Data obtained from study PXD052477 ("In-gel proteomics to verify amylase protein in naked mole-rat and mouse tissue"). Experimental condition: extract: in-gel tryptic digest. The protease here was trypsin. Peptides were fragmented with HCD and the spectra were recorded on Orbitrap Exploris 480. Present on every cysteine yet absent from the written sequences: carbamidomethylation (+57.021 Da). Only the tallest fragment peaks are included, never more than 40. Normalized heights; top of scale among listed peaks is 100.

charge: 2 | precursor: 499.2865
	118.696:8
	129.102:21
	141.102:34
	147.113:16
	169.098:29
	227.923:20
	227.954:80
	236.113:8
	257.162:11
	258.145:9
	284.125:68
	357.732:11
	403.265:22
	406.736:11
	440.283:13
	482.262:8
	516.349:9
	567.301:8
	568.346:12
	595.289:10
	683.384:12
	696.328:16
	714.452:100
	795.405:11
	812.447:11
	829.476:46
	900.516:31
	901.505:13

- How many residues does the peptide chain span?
  Residue count: 9.

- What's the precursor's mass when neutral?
  996.558 Da. Working: subtract the proton mass 1.00728 from the m/z, then multiply by 2.

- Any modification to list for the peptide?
  No modification to report.

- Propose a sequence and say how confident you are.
  PADPTIKQK
ID confidence: near certain

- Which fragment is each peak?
  y1-H2O	129.102
a2	141.102
y1	147.113
b2	169.098
y2-H2O	257.162
y2-NH3	258.145
b3	284.125
y6^2+	357.732
y3	403.265
y7-NH3^2+	406.736
y4	516.349
internal-PTIKQ	568.346
y6	714.452
y7-NH3	812.447
y7	829.476
y8	900.516

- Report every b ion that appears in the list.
  b2 and b3.

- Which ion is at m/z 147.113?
  That peak, m/z 147.113, is y1: the last residue (K), charge 1+.

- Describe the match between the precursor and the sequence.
  Since the calculated m/z is 499.2875, the error works out to -2.0 ppm.